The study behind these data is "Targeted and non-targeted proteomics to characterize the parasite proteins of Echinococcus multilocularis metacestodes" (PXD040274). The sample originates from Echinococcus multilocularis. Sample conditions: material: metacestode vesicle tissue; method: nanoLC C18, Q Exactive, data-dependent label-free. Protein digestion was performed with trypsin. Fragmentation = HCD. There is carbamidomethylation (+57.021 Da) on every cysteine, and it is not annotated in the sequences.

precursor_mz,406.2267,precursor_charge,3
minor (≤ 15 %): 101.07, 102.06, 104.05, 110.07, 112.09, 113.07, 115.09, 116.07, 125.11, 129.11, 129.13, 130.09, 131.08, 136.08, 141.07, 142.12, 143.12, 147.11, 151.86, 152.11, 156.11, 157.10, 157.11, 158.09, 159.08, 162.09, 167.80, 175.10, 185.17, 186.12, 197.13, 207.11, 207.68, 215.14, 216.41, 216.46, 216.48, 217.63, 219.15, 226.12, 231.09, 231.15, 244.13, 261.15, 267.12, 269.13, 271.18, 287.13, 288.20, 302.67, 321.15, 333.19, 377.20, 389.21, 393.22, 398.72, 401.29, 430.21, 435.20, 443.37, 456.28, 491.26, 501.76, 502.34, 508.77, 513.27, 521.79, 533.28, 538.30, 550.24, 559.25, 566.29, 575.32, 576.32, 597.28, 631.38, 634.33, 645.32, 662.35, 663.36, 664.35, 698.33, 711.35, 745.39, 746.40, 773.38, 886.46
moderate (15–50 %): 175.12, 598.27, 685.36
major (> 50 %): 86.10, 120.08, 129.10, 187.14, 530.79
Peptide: GVGTRDETLIR
ID confidence: 99%
Mods: none
Chemical formula: C50H89N17O18
Precursor error: +0.9 ppm
Matched intensity: 51%
Cleavages seen: 7 of 10
Source protein: Annexin (EmuJ_000111500, A0A087VYF1)
Residues: 265-275
Taxon: Echinococcus multilocularis
Stretches of unproven order: G1-V2, G3-R5
Annotated peaks: {"129.10": "a2", "530.79": "y9++", "187.14": "internal-TL-CO", "86.10": "imm. L/I", "175.12": "y1", "157.10": "b2", "288.20": "y2", "521.79": "b10++", "215.14": "internal-TL", "746.40": "y6", "158.09": "y1-NH3", "186.12": "a3", "502.34": "y4", "131.08": "internal-GT-CO", "112.09": "imm. R-NH3", "513.27": "b10-NH3++", "159.08": "internal-GT", "271.18": "y2-NH3", "102.06": "imm. E", "631.38": "y5", "430.21": "internal-GTRD", "141.07": "internal-GT-H2O", "157.11": "y1-H2O", "401.29": "y3", "197.13": "internal-TL-H2O"}